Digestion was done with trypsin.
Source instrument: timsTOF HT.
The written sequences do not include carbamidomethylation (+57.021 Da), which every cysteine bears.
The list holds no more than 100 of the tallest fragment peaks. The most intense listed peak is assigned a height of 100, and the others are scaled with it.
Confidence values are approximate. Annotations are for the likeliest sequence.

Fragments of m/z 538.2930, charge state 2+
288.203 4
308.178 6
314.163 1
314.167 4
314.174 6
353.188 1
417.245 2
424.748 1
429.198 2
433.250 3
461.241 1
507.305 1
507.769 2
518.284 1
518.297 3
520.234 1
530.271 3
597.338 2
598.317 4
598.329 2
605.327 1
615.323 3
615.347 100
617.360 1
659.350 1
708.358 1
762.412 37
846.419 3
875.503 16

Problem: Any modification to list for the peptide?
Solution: The answer is no.

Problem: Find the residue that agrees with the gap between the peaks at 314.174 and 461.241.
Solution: The spacing of 147.067 matches phenylalanine (F), whose residue mass is 147.068.

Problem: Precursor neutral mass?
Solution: (m/z − 1.00728) × 2 = 1074.571 Da.

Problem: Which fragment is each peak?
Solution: 288.203 = y2 +IR, 417.245 = y3 +E, 518.297 = y4 +T, 615.347 = y5 +P, 308.178 = y5++, 762.412 = y6 +F, 875.503 = y7 +L, 314.174 = b3 +AEL, 461.241 = b4 +F, 659.350 = b6 +PT, 597.338 = y5-H2O, 598.317 = y5-NH3, 433.250 = a4

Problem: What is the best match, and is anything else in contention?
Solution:
1. AELFPTEIR 0.99

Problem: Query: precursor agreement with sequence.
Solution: theoretical_mz=538.2928; error=+0.5 ppm.

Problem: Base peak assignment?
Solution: At m/z 615.347: y5, corresponding to the last 5 residues (PTEIR), charge 1+.